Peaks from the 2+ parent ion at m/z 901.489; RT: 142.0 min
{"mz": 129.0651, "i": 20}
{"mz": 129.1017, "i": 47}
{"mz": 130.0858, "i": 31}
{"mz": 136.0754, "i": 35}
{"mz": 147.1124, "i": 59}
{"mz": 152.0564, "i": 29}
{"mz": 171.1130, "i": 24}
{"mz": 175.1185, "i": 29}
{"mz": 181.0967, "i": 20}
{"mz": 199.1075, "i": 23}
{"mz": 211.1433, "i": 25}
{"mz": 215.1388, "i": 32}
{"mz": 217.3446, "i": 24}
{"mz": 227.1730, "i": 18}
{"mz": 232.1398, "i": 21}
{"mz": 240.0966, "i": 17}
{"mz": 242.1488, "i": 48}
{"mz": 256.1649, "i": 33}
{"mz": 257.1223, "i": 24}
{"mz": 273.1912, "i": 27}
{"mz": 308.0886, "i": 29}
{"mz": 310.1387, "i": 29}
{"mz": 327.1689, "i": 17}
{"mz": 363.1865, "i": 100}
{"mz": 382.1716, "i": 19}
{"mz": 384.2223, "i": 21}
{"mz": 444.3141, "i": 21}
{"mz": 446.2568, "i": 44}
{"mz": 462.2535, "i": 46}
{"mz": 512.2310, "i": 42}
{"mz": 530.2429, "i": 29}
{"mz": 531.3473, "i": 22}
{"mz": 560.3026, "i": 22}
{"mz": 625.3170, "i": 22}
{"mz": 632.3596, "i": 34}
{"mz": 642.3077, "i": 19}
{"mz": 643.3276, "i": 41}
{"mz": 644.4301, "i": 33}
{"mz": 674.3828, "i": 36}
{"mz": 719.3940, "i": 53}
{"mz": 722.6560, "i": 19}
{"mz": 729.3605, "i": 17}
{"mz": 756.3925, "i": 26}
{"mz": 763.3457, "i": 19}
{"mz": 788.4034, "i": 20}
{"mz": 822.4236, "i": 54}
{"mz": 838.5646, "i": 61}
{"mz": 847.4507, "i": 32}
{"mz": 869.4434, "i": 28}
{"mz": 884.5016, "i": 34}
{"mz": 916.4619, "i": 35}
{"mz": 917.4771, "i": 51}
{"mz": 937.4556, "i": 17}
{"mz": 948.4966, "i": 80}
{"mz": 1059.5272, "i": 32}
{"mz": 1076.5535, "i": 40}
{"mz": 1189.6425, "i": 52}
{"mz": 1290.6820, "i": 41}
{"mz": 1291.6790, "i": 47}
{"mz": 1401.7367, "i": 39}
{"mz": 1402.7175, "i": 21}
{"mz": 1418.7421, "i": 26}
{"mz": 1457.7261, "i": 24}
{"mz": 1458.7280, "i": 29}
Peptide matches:
* AALQQTLQTQSGLVSEK 0.99
PTMs: none
Calculated mass: 1800.9581 Da
Intensity explained: 37%
Bond coverage: 12 of 16
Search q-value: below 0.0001
Protein match: CAP-Gly domain-containing linker protein 1 isoform X1 (clip1a, A0AA54CQ70)
Residues: 1174-1190
Taxon: Danio rerio
Observed mass: 1800.963 Da
Residues whose order the peaks leave open: A1-L3, G12-L13, S15-E16
Fragment annotation: 363.1865 -> y(3)+, 948.4966 -> y(9)+, 147.1124 -> y(1)+, 719.3940 -> y(7)+, 1189.6425 -> y(11)+, 129.1017 -> y(1)-H2O+, 1291.6790 -> y(12)+ iso1, 462.2535 -> y(4)+, 1290.6820 -> y(12)+, 1076.5535 -> y(10)+, 632.3596 -> y(6)+, 256.1649 -> b(3)+, 847.4507 -> y(8)+, 1059.5272 -> y(10)-NH3+, 130.0858 -> y(1)-NH3+, 1418.7421 -> y(13)+, 384.2223 -> b(4)+

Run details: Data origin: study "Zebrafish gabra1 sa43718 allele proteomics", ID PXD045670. Origin (species): Danio rerio. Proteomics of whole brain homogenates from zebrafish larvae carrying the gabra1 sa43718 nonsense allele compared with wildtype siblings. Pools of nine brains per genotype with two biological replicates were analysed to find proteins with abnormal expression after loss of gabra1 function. TCA precipitation, PreOmics iST tryptic digestion, C18 nanoLC (180 min gradient), Q Exactive Plus DDA top10 positive mode, label-free spectral counts. Experimental condition: material: whole brain homogenate. The peptides result from digestion with trypsin.